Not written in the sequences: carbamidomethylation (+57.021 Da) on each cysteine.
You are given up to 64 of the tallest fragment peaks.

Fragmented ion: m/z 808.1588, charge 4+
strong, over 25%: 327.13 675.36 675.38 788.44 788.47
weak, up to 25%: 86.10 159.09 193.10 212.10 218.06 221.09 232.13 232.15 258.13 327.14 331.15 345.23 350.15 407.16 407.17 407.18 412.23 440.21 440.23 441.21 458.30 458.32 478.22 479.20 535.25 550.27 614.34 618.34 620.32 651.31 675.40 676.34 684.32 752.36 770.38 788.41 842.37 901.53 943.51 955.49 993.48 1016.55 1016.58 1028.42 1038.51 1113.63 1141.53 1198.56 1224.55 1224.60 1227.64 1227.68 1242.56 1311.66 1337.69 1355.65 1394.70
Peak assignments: y6 at 675.36, y7 at 788.44, internal-PND at 327.13, W immonium at 159.09, L/I immonium at 86.10, y5 at 618.34, b3 at 407.17, y11 at 1227.64, y11^2 at 614.34, y8 at 901.53, a2 at 193.10, y4 at 458.30, y3 at 345.23, b19-17^2 at 993.48, y9 at 1016.55, b2 at 221.09
Possible identities:
1) GYWAGLDASAQTTSHELTIPNDLIGCIIGR	high, 90%
Formula: C141H221N39O46S; Explained intensity: 47%; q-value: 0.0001

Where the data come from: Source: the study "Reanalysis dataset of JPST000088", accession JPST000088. Organism(s): Homo sapiens. Digestion was done with trypsin. Data acquired on TripleTOF 5600.